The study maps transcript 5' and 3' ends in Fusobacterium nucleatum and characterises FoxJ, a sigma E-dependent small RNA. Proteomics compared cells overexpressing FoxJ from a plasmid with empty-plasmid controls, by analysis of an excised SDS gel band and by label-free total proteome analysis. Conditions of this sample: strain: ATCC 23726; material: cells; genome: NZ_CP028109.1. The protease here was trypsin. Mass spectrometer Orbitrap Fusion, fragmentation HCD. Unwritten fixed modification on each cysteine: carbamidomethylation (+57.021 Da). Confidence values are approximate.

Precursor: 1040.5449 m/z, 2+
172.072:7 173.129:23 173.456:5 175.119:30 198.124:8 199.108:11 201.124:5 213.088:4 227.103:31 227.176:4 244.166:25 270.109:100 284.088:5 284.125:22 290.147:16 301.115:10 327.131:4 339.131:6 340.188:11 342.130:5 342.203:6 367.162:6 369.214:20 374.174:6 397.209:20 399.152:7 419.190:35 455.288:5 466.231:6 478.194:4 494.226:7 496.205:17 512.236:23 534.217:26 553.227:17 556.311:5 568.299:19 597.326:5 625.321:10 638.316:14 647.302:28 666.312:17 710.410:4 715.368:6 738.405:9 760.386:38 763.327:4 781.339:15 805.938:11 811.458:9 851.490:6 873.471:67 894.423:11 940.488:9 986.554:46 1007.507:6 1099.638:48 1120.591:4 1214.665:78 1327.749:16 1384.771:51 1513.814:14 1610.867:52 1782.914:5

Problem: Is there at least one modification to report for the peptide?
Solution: No.

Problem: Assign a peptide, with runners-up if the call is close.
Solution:
1. SIPGDPEGIDLILLIDEDR (very strong)

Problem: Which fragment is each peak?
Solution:
ion	m/z
int. PGD	270.109
y10	1214.665
y7	873.471
y14	1610.867
y12	1384.771
y9	1099.638
y8	986.554
y6	760.386
y3	419.190
int. PE	227.103
y1	175.119
y5	647.302
y4	534.217
int. PEGID	512.236
a2	173.129
int. PEG	284.125
int. PEGI	397.209
int. PGDPEG	553.227
int. PGDPE	496.205
y11	1327.749
y2	290.147
y13	1513.814
int. PE-CO	199.108
y14(2+)	805.938
int. PEGIDL	625.321
y17(2+)	940.488
int. GDPE	399.152
int. PGDP	367.162
int. IDL	342.203
y16	1782.914
b2	201.124
int. IDLI	455.288
int. DPE	342.130
int. DP	213.088
int. LI	227.176